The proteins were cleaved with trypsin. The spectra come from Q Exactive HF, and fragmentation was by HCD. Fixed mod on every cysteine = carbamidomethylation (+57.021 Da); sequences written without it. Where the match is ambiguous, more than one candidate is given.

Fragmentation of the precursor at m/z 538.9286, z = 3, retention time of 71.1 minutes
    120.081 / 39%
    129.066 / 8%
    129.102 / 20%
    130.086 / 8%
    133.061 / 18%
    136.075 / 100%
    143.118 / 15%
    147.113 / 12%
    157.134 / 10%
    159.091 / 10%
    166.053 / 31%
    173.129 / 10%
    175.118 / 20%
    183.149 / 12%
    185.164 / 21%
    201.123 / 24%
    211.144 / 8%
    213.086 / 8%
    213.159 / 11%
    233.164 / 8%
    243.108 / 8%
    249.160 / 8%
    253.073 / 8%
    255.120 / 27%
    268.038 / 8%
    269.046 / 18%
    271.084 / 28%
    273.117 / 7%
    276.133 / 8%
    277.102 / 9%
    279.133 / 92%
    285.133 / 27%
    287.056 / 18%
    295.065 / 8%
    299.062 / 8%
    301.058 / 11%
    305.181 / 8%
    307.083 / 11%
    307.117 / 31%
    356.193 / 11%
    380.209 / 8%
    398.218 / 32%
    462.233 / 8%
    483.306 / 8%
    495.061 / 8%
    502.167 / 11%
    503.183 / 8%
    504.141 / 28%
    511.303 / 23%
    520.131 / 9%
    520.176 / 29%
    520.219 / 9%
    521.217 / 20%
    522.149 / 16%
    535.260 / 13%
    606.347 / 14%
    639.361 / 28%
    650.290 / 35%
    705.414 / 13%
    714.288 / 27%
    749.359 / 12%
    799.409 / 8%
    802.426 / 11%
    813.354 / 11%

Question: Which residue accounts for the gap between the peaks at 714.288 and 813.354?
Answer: Gap 99.066: valine (V), residue mass 99.068.

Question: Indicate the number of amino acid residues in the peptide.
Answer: 12 amino acid residues.

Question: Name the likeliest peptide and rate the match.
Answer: HFIIQYVDNM[Oxidation]YR
Match probability: 99%

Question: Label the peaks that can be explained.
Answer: 120.081 -> Imm-F | 136.075 -> Imm-Y | 175.118 -> y1 | 285.133 -> b2 | 380.209 -> b3-18 | 398.218 -> b3 | 483.306 -> a4 | 511.303 -> b4 | 535.260 -> y4-64 | 639.361 -> b5 | 650.290 -> y5-64 | 714.288 -> y5 | 749.359 -> y6-64 | 802.426 -> b6 | 813.354 -> y6